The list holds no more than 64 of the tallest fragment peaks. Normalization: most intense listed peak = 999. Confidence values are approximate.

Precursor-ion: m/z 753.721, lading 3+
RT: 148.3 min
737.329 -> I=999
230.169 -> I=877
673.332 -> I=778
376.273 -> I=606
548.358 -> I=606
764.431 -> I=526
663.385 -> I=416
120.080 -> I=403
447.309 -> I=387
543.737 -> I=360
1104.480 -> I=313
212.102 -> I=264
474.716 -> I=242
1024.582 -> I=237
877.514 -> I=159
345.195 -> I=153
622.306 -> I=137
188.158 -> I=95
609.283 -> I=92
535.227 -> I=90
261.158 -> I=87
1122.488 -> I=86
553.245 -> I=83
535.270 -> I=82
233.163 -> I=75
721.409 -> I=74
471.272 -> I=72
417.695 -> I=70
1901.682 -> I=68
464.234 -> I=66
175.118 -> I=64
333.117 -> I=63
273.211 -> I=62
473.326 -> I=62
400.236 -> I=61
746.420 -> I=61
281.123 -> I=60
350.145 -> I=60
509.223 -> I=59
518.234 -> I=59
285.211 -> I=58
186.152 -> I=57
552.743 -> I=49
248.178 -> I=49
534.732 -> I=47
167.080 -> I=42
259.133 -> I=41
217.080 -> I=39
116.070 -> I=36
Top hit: (+229.16)-M(+15.99)SASDPNSSIFLTDTAK(+229.16) [99%]
Mods: a TMT 6/10/11-plex tag on the N-terminus, oxidation on M1 and a TMT 6/10/11-plex tag on K17
Elemental formula: C91[13C]8H161N21[15N]2O34S
Theoretical neutral mass: 2258.1506 Da
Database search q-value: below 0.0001
Order taken from the database: M1-S2, P6-S9
Peak annotations:
mz,ion
120.080,imm(F)
212.102,internal PN
217.080,internal TD
230.169,intact tag
233.163,internal IF-CO
261.158,internal IF
376.273,y1
400.236,b2-CH4SO
447.309,y2
464.234,b2
471.272,b3-CH4SO
535.270,b3
548.358,y3
622.306,b4
663.385,y4
673.332,b5-CH4SO
737.329,b5
746.420,y5-H2O
764.431,y5
877.514,y6
1024.582,y7
1104.480,b9-H2O
1122.488,b9

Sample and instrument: Species listed for the study: Mus musculus and Rattus norvegicus. Proteins digested with trypsin, TMT 10-plex labelled, pooled, high-pH RP fractionated; biotinylated (formerly S-nitrosated) peptides enriched by avidin affinity; nano-LC C18 on Orbitrap, data-dependent CID MS/MS. Peptides were generated by digestion with trypsin. The mass spectrometer was Q Exactive HF.